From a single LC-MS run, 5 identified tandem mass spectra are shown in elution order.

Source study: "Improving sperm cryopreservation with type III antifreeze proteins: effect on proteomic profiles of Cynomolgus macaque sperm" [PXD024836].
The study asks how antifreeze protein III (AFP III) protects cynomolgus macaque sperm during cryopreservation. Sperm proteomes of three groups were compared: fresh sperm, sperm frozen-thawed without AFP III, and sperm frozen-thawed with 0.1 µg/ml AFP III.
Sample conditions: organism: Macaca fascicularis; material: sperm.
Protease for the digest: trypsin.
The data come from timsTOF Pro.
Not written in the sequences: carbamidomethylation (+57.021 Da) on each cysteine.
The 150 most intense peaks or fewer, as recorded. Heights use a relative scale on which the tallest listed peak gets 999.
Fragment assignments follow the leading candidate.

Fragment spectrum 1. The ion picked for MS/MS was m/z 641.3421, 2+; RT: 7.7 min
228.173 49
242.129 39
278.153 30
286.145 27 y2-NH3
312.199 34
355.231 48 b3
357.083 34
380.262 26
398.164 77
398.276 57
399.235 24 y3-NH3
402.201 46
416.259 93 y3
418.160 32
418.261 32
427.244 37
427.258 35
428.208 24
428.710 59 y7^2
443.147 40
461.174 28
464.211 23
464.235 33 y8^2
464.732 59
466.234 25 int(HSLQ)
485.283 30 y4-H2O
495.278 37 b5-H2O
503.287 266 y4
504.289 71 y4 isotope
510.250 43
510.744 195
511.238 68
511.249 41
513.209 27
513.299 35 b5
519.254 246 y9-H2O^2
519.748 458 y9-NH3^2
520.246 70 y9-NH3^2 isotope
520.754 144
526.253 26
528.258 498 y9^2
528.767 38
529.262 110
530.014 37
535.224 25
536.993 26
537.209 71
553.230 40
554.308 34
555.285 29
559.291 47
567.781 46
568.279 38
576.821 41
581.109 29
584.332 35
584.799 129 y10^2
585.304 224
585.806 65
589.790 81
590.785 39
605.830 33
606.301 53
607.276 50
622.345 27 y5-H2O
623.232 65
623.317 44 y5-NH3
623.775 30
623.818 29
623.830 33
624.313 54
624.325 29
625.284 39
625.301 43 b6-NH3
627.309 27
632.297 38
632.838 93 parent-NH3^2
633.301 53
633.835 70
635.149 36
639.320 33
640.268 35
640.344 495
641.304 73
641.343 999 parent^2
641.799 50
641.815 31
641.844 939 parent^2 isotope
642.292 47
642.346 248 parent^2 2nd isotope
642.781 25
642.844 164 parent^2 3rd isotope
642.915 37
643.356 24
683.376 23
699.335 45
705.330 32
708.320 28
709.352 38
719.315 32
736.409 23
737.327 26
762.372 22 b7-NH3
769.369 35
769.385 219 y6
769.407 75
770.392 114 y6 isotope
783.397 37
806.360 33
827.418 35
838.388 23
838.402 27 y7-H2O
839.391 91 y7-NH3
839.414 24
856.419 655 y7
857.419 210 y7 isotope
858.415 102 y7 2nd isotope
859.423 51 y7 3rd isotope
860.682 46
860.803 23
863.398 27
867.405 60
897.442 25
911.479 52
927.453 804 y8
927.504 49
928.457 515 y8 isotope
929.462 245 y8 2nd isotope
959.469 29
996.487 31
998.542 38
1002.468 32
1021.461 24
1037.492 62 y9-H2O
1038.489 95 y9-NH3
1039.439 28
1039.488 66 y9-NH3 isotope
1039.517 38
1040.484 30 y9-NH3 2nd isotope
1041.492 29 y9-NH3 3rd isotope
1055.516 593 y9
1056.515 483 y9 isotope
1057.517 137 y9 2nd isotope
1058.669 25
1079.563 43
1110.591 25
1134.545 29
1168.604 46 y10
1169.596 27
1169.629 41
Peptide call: LIQASEHSLQR, probability 99%
Precursor mass error: -11.0 ppm | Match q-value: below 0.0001

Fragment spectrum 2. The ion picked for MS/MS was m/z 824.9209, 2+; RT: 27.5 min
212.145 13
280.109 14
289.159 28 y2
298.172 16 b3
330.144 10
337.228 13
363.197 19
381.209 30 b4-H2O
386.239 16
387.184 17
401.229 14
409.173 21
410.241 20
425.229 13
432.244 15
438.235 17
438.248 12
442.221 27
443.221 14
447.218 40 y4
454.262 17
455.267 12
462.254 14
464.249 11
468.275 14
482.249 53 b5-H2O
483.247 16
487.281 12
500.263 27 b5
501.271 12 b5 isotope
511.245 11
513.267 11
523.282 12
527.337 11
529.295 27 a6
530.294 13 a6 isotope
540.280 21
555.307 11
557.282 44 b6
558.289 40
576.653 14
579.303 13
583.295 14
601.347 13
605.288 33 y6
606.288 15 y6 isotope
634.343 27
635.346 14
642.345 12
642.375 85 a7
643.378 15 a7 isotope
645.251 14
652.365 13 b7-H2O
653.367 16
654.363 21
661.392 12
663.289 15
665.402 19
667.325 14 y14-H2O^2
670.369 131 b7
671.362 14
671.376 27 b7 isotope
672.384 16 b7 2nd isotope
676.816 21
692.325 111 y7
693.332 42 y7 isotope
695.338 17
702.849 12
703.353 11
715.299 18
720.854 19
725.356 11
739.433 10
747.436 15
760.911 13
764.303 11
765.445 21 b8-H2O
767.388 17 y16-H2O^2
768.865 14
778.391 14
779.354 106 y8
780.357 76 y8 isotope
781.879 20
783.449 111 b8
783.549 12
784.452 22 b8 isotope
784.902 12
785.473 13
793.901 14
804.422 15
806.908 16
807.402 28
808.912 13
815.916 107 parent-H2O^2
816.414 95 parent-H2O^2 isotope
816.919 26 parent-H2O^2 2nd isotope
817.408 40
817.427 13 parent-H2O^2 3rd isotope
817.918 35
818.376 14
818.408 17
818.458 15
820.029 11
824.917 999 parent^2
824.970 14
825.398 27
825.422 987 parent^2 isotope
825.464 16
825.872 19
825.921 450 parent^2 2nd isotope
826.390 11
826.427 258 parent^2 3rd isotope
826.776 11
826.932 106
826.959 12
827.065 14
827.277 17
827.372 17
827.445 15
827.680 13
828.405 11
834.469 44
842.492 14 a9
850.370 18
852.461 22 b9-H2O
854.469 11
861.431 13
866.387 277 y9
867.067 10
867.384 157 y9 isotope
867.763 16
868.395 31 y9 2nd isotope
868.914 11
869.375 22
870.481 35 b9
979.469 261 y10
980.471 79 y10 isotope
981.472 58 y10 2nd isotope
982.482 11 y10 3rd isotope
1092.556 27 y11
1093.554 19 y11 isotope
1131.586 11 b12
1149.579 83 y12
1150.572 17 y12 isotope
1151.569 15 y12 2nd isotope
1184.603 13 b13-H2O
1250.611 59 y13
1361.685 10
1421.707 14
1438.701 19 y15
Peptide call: PLSTTGILSSSSAASNR, probability 99%
Precursor mass error: -9.4 ppm | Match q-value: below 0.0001

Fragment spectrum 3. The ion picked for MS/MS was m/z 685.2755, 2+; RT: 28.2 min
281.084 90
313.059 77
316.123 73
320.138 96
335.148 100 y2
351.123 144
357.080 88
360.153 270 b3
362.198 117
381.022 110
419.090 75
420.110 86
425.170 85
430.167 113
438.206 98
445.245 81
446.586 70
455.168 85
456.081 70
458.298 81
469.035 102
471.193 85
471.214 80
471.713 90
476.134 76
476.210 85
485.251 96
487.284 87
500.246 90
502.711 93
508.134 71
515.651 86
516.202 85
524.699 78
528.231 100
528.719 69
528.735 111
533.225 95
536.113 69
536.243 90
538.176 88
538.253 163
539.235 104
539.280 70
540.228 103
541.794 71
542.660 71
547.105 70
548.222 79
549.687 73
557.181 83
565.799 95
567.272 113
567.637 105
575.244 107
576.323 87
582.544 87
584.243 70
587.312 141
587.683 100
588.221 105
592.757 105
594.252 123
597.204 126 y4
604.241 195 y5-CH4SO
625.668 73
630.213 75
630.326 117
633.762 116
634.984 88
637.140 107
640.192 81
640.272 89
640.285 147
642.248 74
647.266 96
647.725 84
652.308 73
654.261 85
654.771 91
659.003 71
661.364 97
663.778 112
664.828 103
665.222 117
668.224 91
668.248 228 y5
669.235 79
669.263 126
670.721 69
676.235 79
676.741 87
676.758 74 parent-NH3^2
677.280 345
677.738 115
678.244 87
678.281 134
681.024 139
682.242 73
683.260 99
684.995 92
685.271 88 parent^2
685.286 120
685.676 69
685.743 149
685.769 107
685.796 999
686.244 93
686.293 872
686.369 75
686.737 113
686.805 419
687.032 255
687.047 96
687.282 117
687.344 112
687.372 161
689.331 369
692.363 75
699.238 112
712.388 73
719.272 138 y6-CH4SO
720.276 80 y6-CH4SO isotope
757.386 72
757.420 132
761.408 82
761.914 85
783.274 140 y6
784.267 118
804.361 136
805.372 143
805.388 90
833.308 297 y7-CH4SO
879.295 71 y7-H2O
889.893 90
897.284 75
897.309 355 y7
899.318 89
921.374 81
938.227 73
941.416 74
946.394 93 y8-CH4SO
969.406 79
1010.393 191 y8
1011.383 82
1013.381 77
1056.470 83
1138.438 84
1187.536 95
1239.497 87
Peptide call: MDLLNDADM[Oxidation]CR, probability 90%
Precursor mass error: -7.9 ppm | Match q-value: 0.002

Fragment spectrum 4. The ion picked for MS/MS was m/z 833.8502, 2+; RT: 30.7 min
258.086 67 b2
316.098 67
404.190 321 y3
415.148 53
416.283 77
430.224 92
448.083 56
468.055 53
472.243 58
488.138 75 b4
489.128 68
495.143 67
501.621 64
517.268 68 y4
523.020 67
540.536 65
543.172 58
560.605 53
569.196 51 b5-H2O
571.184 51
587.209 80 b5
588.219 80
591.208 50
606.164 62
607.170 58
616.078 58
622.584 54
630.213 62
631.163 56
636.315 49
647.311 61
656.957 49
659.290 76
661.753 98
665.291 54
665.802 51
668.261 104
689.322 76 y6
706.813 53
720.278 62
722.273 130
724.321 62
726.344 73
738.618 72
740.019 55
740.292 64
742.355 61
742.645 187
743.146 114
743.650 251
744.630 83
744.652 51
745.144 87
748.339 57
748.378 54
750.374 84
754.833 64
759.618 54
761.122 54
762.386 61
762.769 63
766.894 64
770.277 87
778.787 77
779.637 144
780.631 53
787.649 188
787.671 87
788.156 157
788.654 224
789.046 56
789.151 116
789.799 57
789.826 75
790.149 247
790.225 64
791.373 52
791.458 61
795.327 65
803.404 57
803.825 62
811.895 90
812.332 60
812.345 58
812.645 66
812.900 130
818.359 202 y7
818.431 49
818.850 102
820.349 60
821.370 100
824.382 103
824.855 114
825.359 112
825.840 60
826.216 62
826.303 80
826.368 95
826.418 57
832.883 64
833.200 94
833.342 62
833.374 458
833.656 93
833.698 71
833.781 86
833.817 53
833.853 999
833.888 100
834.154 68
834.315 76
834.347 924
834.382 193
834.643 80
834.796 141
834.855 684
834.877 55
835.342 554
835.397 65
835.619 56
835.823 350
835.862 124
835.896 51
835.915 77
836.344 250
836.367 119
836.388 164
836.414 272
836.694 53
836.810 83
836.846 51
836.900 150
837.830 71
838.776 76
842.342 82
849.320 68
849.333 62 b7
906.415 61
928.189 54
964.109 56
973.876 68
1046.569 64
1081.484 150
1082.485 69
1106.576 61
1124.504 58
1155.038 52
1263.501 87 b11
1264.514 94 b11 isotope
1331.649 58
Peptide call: CPDDVYVEDGIPCK, probability 90%
Precursor mass error: -9.4 ppm | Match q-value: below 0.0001

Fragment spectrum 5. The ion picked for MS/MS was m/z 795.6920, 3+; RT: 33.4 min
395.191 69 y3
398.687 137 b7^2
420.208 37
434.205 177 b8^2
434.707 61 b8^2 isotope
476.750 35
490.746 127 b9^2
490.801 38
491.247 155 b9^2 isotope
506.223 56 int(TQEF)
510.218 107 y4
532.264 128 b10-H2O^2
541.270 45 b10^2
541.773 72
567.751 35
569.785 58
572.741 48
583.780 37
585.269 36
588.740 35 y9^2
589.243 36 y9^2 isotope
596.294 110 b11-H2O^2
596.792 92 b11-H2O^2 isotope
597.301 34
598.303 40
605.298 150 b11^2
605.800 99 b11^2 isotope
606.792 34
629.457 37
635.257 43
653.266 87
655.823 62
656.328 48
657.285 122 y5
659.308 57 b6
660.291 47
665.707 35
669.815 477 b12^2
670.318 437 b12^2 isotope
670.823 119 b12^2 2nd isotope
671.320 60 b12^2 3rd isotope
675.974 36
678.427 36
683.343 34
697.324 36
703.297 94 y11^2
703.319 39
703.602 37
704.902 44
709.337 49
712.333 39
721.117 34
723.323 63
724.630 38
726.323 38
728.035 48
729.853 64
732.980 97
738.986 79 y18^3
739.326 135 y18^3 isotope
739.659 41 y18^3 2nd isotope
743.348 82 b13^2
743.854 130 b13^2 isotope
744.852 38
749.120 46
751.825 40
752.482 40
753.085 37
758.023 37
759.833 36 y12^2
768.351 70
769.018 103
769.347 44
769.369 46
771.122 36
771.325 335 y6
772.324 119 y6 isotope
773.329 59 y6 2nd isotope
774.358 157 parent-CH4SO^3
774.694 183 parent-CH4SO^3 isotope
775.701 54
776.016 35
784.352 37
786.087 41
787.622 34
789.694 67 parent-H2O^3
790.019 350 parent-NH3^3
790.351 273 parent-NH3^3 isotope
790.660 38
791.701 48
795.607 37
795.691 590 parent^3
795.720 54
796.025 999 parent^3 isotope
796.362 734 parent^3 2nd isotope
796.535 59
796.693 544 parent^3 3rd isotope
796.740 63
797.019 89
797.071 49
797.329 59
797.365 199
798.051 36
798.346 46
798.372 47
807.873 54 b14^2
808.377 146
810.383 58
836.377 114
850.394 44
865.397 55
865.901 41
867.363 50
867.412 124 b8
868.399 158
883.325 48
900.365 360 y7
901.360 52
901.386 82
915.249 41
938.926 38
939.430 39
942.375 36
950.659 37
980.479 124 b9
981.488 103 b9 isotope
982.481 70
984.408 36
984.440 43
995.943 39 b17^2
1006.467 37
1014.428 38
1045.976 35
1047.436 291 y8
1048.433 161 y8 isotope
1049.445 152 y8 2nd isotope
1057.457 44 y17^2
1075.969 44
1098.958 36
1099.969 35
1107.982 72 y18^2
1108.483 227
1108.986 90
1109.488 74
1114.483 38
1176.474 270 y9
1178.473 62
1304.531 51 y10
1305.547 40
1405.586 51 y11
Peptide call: AVTSHYHAITQEFENFDTM[Oxidation]K, probability 99%
Precursor mass error: -8.4 ppm | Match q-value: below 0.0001